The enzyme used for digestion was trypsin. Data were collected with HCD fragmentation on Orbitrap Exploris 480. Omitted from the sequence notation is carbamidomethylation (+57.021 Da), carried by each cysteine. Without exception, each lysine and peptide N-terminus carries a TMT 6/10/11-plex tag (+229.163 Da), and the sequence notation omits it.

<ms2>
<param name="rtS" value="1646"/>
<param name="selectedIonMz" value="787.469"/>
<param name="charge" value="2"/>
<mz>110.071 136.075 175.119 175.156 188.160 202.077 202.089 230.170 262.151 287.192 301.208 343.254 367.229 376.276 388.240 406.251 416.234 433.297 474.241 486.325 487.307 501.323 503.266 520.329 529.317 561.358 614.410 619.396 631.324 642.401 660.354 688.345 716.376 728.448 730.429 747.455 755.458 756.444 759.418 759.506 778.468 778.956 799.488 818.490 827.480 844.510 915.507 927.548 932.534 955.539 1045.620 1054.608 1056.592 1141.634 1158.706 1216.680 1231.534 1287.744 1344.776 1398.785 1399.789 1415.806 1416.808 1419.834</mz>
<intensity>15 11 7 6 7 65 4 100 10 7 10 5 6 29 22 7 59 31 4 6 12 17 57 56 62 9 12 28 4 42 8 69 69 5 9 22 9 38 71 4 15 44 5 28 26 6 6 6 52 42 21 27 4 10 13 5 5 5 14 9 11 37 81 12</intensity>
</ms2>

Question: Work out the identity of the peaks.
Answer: tag ion = 230.170, b3 = 529.317, b2 = 416.234, y3 = 520.329, y7 = 932.534, precursor-NH3(2+) = 778.956, b4 = 642.401, b7 = 955.539, b5 = 756.444, y2 = 433.297, y1 = 376.276, y4 = 619.396, y6 = 818.490, b8 = 1054.608, b6 = 827.480, a2 = 388.240, y5 = 747.455, y8 = 1045.620, a3 = 501.323, precursor-H2O(2+) = 778.468, y9 = 1158.706, a4 = 614.410, b9 = 1141.634, y5-NH3 = 730.429, b1 = 287.192, a7 = 927.548, y7-NH3 = 915.507, a5 = 728.448, y10 = 1287.744, a6 = 799.488

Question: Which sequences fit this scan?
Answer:
1) GELINAQVSGK: confident, 99%

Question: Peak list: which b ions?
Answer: b1, b2, b3, b4, b5, b6, b7, b8 and b9.

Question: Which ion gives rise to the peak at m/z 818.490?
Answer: The signal at m/z 818.490 corresponds to y6, namely the last 6 residues (AQVSGK), charge 1+.

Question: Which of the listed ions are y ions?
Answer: y1, y2, y3, y4, y5, y6, y7, y8, y9 and y10.

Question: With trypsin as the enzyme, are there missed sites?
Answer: None present.